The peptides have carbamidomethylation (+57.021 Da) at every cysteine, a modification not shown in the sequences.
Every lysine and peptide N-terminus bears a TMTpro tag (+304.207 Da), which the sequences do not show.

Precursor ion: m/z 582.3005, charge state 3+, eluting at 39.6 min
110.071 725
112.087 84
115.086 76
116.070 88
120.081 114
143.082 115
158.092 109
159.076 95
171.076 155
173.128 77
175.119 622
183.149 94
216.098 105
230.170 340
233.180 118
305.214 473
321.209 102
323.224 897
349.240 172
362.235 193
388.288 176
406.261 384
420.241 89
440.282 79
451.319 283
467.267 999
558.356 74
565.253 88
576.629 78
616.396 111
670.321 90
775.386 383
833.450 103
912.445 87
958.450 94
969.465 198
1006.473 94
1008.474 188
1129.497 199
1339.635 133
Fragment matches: y1 +R (175.119), y6 (775.386), y7 +H (912.445), y8 +G (969.465), y9 +C (1129.497), y9++ (565.253), y11 +PL (1339.635), y11++ (670.321), b1 +T (406.261), b3 +PL (616.396), b5 +CG (833.450), y1-NH3 (158.092), precursor-NH3+++ (576.629), Imm-H (110.071), Imm-R-NH3 (112.087), cleaved tag (305.214)
Proposed sequence: TPLCGHCNNVIR
Confidence: 99%
Other possibilities: none in contention
Modified residues: only the fixed ones
Monoisotopic mass: 1743.8833 Da
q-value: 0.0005
Protein match: LIM domain-binding protein 3 (LDB3, O75112)
Taxon: Homo sapiens
Precursor neutral mass: 1743.880 Da

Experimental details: The sample material stems from Homo sapiens. Peptides were produced with trypsin as the protease. The instrument was Orbitrap Exploris 480, and the fragmentation method was HCD.